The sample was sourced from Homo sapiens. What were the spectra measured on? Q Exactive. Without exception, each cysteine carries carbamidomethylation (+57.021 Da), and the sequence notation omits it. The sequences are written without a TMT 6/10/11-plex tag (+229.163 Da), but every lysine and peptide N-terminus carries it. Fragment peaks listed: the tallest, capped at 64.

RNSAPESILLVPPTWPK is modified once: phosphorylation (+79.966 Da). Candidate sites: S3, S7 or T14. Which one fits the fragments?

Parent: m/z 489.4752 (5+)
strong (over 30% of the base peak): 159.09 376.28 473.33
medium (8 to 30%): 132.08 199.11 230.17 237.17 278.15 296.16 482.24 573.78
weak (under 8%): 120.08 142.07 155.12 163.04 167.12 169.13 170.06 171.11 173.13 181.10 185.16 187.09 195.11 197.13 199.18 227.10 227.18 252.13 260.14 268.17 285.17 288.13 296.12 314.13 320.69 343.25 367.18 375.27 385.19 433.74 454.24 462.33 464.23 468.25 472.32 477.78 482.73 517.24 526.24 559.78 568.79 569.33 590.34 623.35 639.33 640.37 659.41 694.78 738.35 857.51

The modification lies on S3, hence RNS(ph)APESILLVPPTWPK. The assignment to S3 agrees with b6^2 at 482.73 and b4 at 738.35, while the assignment to S7 does not. Ion(s) y6^2 at 477.78, b6^2 at 482.73 and b9^2 at 639.33: match for S3, no match for T14.

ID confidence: near certain
Peak identities:
  159.09 Imm-W
  167.12 internal-PP-CO
  169.13 internal-VP-CO
  171.11 internal-PT-CO
  181.10 internal-PT-H2O
  195.11 internal-PP
  197.13 internal-VP
  199.11 internal-PT
  199.18 internal-IL-CO
  227.10 internal-PE
  227.18 internal-IL
  230.17 whole tag
  237.17 y2^2
  260.14 internal-TW-CO
  278.15 internal-PPT-H2O
  285.17 b3-H3PO4^2
  288.13 internal-TW
  296.12 internal-PES-H2O
  296.16 internal-PPT
  314.13 internal-PES
  320.69 b4-H3PO4^2
  367.18 internal-PTW-H2O
  376.28 y1
  385.19 internal-PTW
  433.74 b6-H3PO4^2
  473.33 y2
  477.78 y6^2
  482.24 internal-PPTW
  482.73 b6^2
  517.24 b7-H2O^2
  526.24 b7^2
  569.33 b3-H3PO4
  573.78 b8-H2O^2
  590.34 b9-H3PO4^2
  639.33 b9^2
  640.37 b4-H3PO4
  659.41 y3
  738.35 b4
  857.51 y5